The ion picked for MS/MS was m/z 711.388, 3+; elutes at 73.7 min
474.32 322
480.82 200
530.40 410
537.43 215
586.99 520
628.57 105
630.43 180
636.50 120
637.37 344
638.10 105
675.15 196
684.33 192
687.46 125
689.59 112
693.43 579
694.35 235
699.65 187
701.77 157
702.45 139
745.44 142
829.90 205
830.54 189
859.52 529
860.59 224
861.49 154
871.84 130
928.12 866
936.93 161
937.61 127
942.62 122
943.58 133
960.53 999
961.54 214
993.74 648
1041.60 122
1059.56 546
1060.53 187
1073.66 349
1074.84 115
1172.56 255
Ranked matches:
* M[Oxidation]LVDTLGDVVITNDGVTILK | 0.50
* M[Oxidation]LVDTIGDVVITNDGVTILK | 0.50
Mass alone cannot separate the I and L versions.
Precursor neutral mass: 2131.142 Da
Peaks accounted for, assuming the first: 474.32 is y4, 480.82 is y9(2+) or b9(2+), 530.40 is b10(2+), 537.43 is y10(2+), 586.99 is y11(2+) or b11(2+), 628.57 is b12-18(2+), 630.43 is y6, 636.50 is y12(2+), 637.37 is b12(2+), 745.44 is y7, 829.90 is b16(2+) or y16(2+), 859.52 is y8, 860.59 is y8 M+1, 936.93 is b18(2+) or y18(2+), 960.53 is y9 or b9, 993.74 is b19(2+), 1059.56 is b10, 1060.53 is b10 M+1, 1073.66 is y10, 1074.84 is y10 M+1, 1172.56 is b11 or y11

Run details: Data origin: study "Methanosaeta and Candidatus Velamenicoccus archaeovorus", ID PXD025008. Recorded for this sample: run type: fraction series; organism: Methanosaeta and Candidatus Velamenicoccus archaeovorus (enrichment culture); material: cells; medium: methanogenic medium with limonene as carbon source; fraction: gel slice 02. Proteolysis was carried out with trypsin. Mass spectrometer LTQ Orbitrap Velos, fragmentation CID. The fragment scans are low resolution (about ±0.5 m/z).